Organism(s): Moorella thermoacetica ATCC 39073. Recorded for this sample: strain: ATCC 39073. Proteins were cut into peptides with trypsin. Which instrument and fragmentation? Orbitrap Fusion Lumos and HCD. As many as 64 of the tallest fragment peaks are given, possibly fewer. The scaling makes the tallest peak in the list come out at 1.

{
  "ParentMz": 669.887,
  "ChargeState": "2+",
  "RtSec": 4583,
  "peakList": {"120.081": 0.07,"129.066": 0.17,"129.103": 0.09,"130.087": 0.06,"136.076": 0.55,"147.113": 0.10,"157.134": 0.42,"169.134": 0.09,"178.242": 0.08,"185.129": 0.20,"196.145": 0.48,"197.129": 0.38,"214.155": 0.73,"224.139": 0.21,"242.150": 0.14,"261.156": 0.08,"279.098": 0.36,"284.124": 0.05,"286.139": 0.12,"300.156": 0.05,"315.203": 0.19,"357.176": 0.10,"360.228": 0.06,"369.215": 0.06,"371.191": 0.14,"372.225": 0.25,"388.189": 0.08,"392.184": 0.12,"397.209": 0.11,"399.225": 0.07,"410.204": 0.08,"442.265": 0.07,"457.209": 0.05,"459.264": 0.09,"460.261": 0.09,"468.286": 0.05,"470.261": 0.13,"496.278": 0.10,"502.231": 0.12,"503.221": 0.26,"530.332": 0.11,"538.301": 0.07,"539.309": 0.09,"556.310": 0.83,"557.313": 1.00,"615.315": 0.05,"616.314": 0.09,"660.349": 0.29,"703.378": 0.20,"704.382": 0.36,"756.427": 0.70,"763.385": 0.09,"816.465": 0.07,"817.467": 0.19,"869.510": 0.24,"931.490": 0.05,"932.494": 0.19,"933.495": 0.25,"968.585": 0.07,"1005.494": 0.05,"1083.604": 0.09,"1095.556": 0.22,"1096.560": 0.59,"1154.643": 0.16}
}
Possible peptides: {"AIADVLPEGLVNK": "confident"}
Elemental formula: C60H103N15O19; Calculated monoisotopic mass: 1337.7555 Da; Explained intensity: 26%; Backbone bonds with an ion: 9 of 12; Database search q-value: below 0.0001; Measured neutral mass: 1337.759 Da; Order taken from the database: A1-I2, P7-E8, G9-L10
Identified fragments: 756.427 = y7; 157.134 = a2; 869.510 = y8; 185.129 = b2; 1154.643 = y11; 371.191 = b4; 470.261 = b5; 286.139 = internal-ADV; 397.209 = internal-LPEG; 530.332 = y5; 496.278 = internal-PEGLV; 147.113 = y1; 129.103 = y1-H2O; 1083.604 = y10; 261.156 = y2; 442.265 = a5; 399.225 = internal-IADV; 968.585 = y9; 130.087 = y1-NH3; 360.228 = y3; 284.124 = internal-PEG; 300.156 = internal-IAD
Probably mixed in: QIYDLFPSGPAK (2+, m/z 668.35): 242.150 = b2; 315.203 = y3; 372.225 = y4; 556.310 = y6; 703.378 = y7; 816.465 = y8; 931.490 = y9